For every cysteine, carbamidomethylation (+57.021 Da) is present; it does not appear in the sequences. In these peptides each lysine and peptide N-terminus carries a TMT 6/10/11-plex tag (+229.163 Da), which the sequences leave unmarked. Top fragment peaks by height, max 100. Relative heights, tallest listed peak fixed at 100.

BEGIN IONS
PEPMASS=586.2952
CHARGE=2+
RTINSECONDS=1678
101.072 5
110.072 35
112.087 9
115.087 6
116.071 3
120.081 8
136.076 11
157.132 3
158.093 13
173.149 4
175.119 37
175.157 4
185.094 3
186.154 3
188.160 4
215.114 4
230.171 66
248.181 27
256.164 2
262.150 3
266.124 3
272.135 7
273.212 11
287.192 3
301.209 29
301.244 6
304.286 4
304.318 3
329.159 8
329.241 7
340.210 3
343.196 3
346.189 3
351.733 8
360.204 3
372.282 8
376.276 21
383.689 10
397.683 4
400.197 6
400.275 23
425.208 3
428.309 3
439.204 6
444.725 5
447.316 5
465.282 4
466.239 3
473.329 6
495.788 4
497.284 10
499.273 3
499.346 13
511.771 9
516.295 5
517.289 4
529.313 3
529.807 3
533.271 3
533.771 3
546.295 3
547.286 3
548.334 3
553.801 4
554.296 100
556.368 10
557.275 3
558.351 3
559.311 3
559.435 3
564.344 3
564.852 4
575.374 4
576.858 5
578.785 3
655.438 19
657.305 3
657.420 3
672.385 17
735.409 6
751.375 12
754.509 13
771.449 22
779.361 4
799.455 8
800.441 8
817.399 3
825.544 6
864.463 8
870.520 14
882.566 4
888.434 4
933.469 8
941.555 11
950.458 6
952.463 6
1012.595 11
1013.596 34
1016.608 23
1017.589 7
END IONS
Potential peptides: {"VVFCM[Oxidation]DR": "90%"}
Mods: oxidation on M5 | Elemental formula: C47[13C]4H83N12[15N]O14S2 | Error: +2.6 ppm | Matched intensity: 30% | Source protein: DnaJ homolog subfamily C member 7 (Dnajc7, A0A0G2K435) | Residues: 246-252
Assigned peaks:
Imm-R-NH3	112.087
Imm-F	120.081
y(1)-NH3+	158.093
y(1)+	175.119
cleaved tag	230.171
y(2)-H2O+	272.135
a(1)+	301.244
b(1)+	329.241
b(2)+	428.309
p-CH4SO++	554.296
b(3)+	575.374
b(4)+	735.409
b(6)-CH4SO+	933.469
Probably mixed in: AVVGVVAGGGR (2+, m/z 585.86): b(2)+ 400.275, b(3)+ 499.346, b(4)+ 556.368, b(5)+ 655.438, y(8)+ 672.385, b(6)+ 754.509, y(9)+ 771.449, b(7)+ 825.544, y(10)+ 870.520, b(8)+ 882.566

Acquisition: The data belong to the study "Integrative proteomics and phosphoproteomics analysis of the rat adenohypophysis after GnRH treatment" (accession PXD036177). Source species: Rattus norvegicus. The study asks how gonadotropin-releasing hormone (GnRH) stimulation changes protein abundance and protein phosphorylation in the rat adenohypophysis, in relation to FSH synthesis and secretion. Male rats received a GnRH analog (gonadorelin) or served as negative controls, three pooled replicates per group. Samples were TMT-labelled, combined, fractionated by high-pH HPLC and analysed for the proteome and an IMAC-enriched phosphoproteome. Sample details: material: adenohypophysis; multiplexed conditions: negative control and GnRH (gonadorelin) treated. Proteins were digested with trypsin. Which instrument and fragmentation? Q Exactive HF and HCD.